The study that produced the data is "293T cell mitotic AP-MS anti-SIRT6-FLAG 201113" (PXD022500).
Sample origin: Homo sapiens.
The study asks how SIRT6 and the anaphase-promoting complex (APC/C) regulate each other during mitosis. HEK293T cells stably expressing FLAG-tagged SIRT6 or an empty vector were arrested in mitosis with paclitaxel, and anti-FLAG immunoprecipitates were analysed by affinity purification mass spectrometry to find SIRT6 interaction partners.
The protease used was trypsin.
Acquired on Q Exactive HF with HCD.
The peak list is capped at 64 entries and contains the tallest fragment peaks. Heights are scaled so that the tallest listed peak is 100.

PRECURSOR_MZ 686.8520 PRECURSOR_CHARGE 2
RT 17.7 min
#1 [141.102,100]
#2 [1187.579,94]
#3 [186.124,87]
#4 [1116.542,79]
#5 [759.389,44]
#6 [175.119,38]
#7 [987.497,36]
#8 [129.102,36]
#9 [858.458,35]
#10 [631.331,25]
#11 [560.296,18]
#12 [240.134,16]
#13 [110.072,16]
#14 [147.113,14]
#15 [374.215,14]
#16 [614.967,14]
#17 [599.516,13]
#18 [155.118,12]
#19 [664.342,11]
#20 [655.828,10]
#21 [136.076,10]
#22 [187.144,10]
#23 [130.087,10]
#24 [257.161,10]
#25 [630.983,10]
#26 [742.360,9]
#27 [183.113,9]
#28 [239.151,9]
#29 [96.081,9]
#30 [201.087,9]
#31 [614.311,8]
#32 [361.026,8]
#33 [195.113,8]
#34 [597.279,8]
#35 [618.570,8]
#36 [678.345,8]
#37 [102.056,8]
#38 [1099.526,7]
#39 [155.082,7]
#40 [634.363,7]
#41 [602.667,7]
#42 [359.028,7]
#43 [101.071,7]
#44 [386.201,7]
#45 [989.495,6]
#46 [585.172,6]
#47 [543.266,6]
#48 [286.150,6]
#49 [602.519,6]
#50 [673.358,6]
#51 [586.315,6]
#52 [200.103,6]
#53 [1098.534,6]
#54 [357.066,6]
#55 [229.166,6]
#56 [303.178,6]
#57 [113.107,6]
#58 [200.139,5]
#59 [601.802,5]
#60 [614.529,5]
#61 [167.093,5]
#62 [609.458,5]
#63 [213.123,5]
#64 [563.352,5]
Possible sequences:
* (+57.02)-KAEEVQAWAQR	0.75
* K(+57.02)AEEVQAWAQR	0.15
The fragments leave the site open.
Protein's organism: Homo sapiens | Neutral mass: 1371.689 Da
What each peak is for the leading candidate: y1 = 175.119, y2 = 303.178, y3 = 374.215, y4 = 560.296, y5 = 631.331, y6 = 759.389, y7 = 858.458, y8 = 987.497, y9 = 1116.542, y10 = 1187.579, b1 = 186.124, b2 = 257.161, b3 = 386.201, b5 = 614.311, y2-NH3 = 286.150, y4-NH3 = 543.266, y9-H2O = 1098.534, y9-NH3 = 1099.526, b2-H2O = 239.151, b2-NH3 = 240.134, a2 = 229.166, a5 = 586.315, QA internal = 200.103, AE internal = 201.087, immonium Q = 101.071, immonium E = 102.056